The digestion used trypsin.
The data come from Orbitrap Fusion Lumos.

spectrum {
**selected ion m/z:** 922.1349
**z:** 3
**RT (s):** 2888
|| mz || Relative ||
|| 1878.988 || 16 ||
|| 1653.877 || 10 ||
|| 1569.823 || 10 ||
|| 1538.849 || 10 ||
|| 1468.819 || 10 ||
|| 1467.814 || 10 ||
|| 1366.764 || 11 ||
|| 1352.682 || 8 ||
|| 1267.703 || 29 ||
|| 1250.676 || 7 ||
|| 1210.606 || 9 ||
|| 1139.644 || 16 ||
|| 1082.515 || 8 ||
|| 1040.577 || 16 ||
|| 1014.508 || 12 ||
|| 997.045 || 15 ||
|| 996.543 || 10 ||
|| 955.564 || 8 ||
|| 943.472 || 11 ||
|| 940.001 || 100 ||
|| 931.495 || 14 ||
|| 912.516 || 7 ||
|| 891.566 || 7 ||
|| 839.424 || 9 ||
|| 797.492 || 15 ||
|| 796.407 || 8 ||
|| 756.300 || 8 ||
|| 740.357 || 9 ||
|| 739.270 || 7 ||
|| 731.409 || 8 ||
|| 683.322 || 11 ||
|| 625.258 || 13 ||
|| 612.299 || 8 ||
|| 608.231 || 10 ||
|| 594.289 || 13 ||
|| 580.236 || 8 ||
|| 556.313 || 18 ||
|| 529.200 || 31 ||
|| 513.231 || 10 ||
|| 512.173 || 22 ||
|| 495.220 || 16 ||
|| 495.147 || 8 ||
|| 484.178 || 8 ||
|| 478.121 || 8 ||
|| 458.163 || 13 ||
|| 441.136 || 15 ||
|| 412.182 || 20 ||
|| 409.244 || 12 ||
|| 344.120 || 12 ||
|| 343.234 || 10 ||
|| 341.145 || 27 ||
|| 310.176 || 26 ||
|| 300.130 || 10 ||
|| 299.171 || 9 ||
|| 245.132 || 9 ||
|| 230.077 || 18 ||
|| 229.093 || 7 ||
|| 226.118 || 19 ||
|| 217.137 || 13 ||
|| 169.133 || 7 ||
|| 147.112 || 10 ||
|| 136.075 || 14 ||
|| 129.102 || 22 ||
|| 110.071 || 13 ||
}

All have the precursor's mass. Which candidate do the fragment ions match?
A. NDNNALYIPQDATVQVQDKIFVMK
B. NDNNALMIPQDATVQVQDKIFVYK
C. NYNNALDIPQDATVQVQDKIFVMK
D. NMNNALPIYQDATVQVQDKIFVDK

Which one? B, NDNNALMIPQDATVQVQDKIFVYK. Matched b and y ion counts: 5 for A, 20 for B, 1 for C and 1 for D.

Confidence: 0.99
Labelled peaks: y1 at 147.11, y2 at 310.18, y3 at 409.24, y4 at 556.31, y6 at 797.49, y7 at 912.52, y8 at 1040.58, y9 at 1139.64, y10 at 1267.70, y11 at 1366.76, y12 at 1467.81, y13 at 1538.85, y14 at 1653.88, y16 at 1878.99, y16²⁺ at 940.00, y17²⁺ at 996.54, b2 at 230.08, b3 at 344.12, b4 at 458.16, b5 at 529.20, y1-H2O at 129.10, y10-NH3 at 1250.68, y16-NH3²⁺ at 931.50, b4-NH3 at 441.14, b5-NH3 at 512.17, b6-NH3 at 625.26, b7-NH3 at 756.30, int(LM-CO) at 217.14, int(PQ) at 226.12, int(NN) at 229.09, int(LM) at 245.13, int(NAL) at 299.17, int(NNA) at 300.13, int(PQD) at 341.15, int(PQDA) at 412.18, int(PQDAT) at 513.23, int(PQDATV) at 612.30, imm Y at 136.08, y17²⁺ isotope at 997.05, y12 isotope at 1468.82